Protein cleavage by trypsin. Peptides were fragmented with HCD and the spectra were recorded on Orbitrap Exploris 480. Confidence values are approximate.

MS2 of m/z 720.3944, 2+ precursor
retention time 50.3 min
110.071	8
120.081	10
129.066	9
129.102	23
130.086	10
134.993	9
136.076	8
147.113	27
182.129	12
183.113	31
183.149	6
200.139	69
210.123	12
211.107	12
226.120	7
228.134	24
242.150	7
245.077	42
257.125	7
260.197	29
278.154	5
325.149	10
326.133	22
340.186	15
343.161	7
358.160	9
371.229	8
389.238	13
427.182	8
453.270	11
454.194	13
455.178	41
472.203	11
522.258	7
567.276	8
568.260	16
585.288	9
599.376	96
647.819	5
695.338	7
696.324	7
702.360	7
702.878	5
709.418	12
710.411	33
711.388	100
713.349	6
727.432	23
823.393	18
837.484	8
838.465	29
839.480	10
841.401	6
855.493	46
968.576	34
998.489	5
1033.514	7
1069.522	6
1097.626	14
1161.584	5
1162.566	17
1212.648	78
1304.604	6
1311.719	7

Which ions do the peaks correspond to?
129.102 is y1-H2O+; 130.086 is y1-NH3+; 147.113 is y1+; 200.139 is a2+; 210.123 is b2-H2O+; 211.107 is b2-NH3+; 226.120 is int(QP); 228.134 is b2+; 242.150 is int(LQ); 245.077 is int(DE); 257.125 is int(QQ); 260.197 is y2+; 325.149 is b3-H2O+; 326.133 is b3-NH3+; 340.186 is int(PLE); 343.161 is b3+; 358.160 is int(DEL); 371.229 is y3-H2O+; 389.238 is y3+; 453.270 is int(PLEL); 454.194 is b4-H2O+; 455.178 is b4-NH3+; 472.203 is b4+; 567.276 is b5-H2O+; 568.260 is b5-NH3+; 585.288 is b5+; 599.376 is y5+; 695.338 is b6-H2O+; 696.324 is b6-NH3+; 709.418 is y6-H2O+; 710.411 is y6-NH3+; 711.388 is precursor-H2O++; 713.349 is b6+; 727.432 is y6+; 823.393 is b7-H2O+; 837.484 is y7-H2O+; 838.465 is y7-NH3+; 841.401 is b7+; 855.493 is y7+; 968.576 is y8+; 1097.626 is y9+; 1162.566 is b10-H2O+; 1212.648 is y10+; 1311.719 is y11+

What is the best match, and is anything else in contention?
QVDELQQPLELK
ID confidence: 99%

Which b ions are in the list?
b2, b3, b4, b5, b6 and b7.

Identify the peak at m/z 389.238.
m/z 389.238 represents y3+, namely the last 3 residues (ELK), charge 1+.

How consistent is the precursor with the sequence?
With a calculated m/z of 720.3907, the error comes to +5.2 ppm.